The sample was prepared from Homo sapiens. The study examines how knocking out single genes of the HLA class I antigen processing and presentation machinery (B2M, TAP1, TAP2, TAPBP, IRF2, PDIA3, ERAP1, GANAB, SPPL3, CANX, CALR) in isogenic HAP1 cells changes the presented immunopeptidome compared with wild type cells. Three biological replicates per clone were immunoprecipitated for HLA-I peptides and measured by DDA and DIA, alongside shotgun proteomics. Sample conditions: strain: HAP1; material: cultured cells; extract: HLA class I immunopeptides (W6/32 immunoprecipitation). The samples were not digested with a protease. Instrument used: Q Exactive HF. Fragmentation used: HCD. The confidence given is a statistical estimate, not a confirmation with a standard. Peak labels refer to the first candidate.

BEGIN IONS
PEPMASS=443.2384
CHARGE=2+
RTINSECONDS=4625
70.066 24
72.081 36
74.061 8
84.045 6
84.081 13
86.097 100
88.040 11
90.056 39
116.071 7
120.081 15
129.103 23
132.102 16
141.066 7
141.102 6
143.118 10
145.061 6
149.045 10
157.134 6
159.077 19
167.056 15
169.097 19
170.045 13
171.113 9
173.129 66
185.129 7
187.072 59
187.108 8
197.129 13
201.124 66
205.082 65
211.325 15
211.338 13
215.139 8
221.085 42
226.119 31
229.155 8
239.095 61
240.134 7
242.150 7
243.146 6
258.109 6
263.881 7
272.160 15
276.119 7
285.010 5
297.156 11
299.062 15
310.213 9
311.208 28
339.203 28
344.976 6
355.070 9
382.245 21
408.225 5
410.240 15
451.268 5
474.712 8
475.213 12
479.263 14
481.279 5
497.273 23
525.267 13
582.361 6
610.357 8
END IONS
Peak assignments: {"y1": 90.056, "y2": 205.082, "y3": 276.119, "b2": 201.124, "b3": 272.160, "b6": 497.273, "b7": 610.357, "y2-H2O": 187.072, "y3-H2O": 258.109, "b6-H2O": 479.263, "a2": 173.129, "a7": 582.361, "AP-CO internal": 141.102, "GI-CO internal": 143.118, "LA-CO internal": 157.134, "AP internal": 169.097, "GI internal": 171.113, "LA internal": 185.129, "PAG internal": 226.119, "APA internal": 240.134, "AGI internal": 242.150, "APAG internal": 297.156, "PAGI internal": 339.203, "PAGIA internal": 410.240, "PAGIAD internal": 525.267, "imm P": 70.066, "imm L/I": 86.097, "imm D": 88.040}
Match: SLAPAGIADA
Reliability: 0.99
Not ruled out: none in contention
Modified residues: none | Calculated mass: 884.4603 Da | Precursor error: +2.1 ppm | Share of listed intensity explained: 57% | Bond coverage: 6 of 9 | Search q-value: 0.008 | Source protein: Centromere protein N (CENPN, Q96H22) | Taxon: Homo sapiens | Stretches of unproven order: S1-L2, P4-G6